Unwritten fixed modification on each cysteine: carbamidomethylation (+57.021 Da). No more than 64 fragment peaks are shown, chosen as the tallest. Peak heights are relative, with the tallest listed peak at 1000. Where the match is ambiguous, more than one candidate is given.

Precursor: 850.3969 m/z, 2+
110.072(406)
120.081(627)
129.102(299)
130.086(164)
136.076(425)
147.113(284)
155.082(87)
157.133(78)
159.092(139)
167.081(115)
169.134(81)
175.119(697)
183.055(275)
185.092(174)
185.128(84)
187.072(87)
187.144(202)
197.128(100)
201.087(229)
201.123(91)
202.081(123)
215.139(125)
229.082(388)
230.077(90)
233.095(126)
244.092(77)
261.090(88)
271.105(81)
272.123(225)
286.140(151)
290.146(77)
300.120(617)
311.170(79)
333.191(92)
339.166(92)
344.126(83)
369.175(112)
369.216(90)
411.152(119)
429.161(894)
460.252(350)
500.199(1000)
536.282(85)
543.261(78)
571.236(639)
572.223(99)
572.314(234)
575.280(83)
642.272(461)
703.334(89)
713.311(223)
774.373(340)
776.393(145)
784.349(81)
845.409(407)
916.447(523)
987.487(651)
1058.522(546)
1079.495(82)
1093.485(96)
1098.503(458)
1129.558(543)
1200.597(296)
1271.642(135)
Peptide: [Formyl]-EAAEAAAAAAAAQDAVDR, probable, 90%
Molecular formula: C68H110N22O29 | Calculated monoisotopic mass: 1698.7809 Da | Precursor error: -1.0 ppm | Intensity explained: 62% | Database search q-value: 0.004 | Measured neutral mass: 1698.779 Da
Peak identities: {"175.12": "y1+", "290.15": "y2+", "460.25": "y4+", "575.28": "y5+", "703.33": "y6+", "774.37": "y7+", "845.41": "y8+", "916.45": "y9+", "987.49": "y10+", "1058.52": "y11+", "1129.56": "y12+", "1200.60": "y13+", "1271.64": "y14+", "229.08": "b2+", "300.12": "b3+", "429.16": "b4+", "500.20": "b5+", "571.24": "b6+", "642.27": "b7+", "713.31": "b8+", "784.35": "b9+", "411.15": "b4-H2O+", "201.09": "a2+", "272.12": "a3+", "187.07": "int. DA", "244.09": "int. QD", "286.14": "int. DAV"}

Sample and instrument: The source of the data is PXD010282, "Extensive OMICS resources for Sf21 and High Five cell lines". Species in the dataset: Spodoptera frugiperda and Trichoplusia ni. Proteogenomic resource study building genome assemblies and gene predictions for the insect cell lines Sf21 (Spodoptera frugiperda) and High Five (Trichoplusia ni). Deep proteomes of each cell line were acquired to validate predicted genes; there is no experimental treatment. Sample details: strain: Sf21; material: cells; extract: tryptic peptides, high pH reversed-phase prefractionated; method: MaxQuant Andromeda peak list, HCD FTMS. The proteins had been digested by trypsin. Fragment peaks have been charge-reduced to 1+ wherever their charge could be determined.